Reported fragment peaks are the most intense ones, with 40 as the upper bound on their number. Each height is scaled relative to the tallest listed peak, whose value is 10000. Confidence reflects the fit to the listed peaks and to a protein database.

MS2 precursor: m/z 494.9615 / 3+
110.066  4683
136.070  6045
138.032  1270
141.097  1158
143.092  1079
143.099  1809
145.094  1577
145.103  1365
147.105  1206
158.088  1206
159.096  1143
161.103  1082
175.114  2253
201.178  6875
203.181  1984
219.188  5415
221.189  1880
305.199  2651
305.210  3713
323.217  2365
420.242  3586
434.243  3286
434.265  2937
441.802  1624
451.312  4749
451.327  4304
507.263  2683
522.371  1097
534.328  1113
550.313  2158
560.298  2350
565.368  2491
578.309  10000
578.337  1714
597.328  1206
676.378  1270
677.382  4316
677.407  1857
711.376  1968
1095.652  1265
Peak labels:
mz,ion
451.312,y(1) +K(itraq8)
565.368,y(2) +N
420.242,b(1) +(itraq8)-D
507.263,b(2) +S
578.309,b(3) +A
677.382,b(4) +V
560.298,b(3)-H2O
550.313,a(3)
Candidates:
  (itraq8)-DSAVIQNK(itraq8) - 99%
PTMs: an iTRAQ 8-plex tag on the N-terminus and an iTRAQ 8-plex tag on K8 | Calculated monoisotopic mass: 1481.8663 Da | Explained intensity: 30% | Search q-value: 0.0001 | Stretches of unproven order: I5-Q6

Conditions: The sample was taken from Arachis hypogaea. Protease used: trypsin. The measurements were made on TripleTOF 5600.